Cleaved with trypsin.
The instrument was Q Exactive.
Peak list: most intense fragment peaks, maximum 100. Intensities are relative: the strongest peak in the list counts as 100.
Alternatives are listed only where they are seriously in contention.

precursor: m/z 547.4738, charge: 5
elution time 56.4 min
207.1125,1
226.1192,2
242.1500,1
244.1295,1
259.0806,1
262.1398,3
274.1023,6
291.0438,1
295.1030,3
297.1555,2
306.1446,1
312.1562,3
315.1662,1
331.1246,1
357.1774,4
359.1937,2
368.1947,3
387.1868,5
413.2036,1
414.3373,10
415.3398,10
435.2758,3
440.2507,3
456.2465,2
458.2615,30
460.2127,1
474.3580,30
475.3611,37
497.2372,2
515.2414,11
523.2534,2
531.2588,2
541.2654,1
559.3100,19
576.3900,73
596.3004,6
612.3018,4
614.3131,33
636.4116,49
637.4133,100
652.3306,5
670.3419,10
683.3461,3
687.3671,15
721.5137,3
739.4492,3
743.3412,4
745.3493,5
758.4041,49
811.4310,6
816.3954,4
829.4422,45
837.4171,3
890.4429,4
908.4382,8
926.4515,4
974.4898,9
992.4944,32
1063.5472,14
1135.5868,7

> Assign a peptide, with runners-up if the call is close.
SADIQVMAGDSPLAAATAAYAAQTPVDK [0.99]

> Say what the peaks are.
242.1500  internal-IQ
244.1295  y2-H2O
262.1398  y2
274.1023  b3
306.1446  internal-AAY
312.1562  internal-PVD
315.1662  internal-AAAT
331.1246  internal-AGDS
357.1774  internal-DIQ
359.1937  a4
387.1868  b4
413.2036  internal-DSPL
440.2507  y4-H2O
456.2465  internal-DIQV
458.2615  y4
497.2372  b5-H2O
515.2414  b5
559.3100  y5
596.3004  b6-H2O
614.3131  b6
670.3419  y6-NH3
687.3671  y6
745.3493  b7
758.4041  y7
811.4310  y8-H2O
816.3954  b8
829.4422  y8
974.4898  y9-H2O
992.4944  y9
1063.5472  y10

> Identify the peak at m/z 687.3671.
Peak at m/z 687.3671, assigned y6: the last 6 residues (QTPVDK), charge 1+.